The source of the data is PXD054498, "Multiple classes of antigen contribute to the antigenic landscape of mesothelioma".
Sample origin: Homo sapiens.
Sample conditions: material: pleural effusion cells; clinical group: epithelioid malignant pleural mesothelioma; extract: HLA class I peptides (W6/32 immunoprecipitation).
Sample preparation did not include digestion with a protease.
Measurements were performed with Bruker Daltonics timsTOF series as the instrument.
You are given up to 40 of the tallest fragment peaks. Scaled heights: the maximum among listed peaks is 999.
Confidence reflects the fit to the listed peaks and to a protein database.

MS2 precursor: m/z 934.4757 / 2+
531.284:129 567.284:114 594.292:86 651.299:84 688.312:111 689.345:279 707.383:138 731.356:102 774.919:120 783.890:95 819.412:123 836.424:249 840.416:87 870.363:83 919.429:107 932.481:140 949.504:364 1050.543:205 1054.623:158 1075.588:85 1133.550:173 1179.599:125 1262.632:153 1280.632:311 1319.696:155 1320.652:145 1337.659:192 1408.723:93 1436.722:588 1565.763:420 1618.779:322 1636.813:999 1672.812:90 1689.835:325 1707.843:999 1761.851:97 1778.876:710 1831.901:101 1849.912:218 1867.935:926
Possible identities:
- QHQTVLELTETGVEAAAA (confidence 99%)
Molecular formula: C79H130N22O30
Calculated mass: 1866.9323 Da
Explained intensity: 82%
Bonds covered: 13 of 17
Measured neutral mass: 1866.937 Da
Residues the ladder does not order: Q1-V5
Fragment ions:
531.284 129 y6
567.284 114 ?
594.292 86 b5
651.299 84 ?
688.312 111 ?
689.345 279 y8
707.383 138 b6
731.356 102 ?
774.919 120 ?
783.890 95 ?
819.412 123 b7-NH3
836.424 249 b7
840.416 87 ?
870.363 83 ?
919.429 107 y10
932.481 140 b8-NH3
949.504 364 b8
1050.543 205 b9
1054.623 158 ?
1075.588 85 ?
1133.550 173 ?
1179.599 125 b10
1262.632 153 b11-H2O
1280.632 311 b11
1319.696 155 ?
1320.652 145 b12-NH3
1337.659 192 b12
1408.723 93 a13
1436.722 588 b13
1565.763 420 b14
1618.779 322 b15-H2O
1636.813 999 b15
1672.812 90 ?
1689.835 325 b16-H2O
1707.843 999 b16
1761.851 97 b17-NH3
1778.876 710 b17
1831.901 101 ?
1849.912 218 ?
1867.935 926 precursor